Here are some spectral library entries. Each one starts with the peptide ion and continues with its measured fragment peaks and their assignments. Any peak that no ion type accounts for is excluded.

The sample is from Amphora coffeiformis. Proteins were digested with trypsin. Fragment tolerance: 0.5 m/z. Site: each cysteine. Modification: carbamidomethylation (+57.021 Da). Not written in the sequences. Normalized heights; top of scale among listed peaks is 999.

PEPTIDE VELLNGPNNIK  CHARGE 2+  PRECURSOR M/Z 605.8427
597.11;999 <precursor-18^2+>
642.50;800 <y6>
756.43;731 <y7>
585.42;528 <y5>
492.20;519 <y9^2+>
228.98;450 <b2>
342.43;421 <b3>
869.46;325 <y8>
982.65;325 <y9>
427.30;313 <a4>
569.41;287 <b5>
552.39;283 <b5-17>
983.75;223 <y9 iso1>
586.43;156 <y5 iso1>
1064.68;141 <b10>
965.66;135 <y9-17>
201.06;131 <a2>
1065.54;109 <b10 iso1>
966.58;92 <y9-17 iso1>
553.44;77 <b5-17 iso1>
ID confidence: 0.99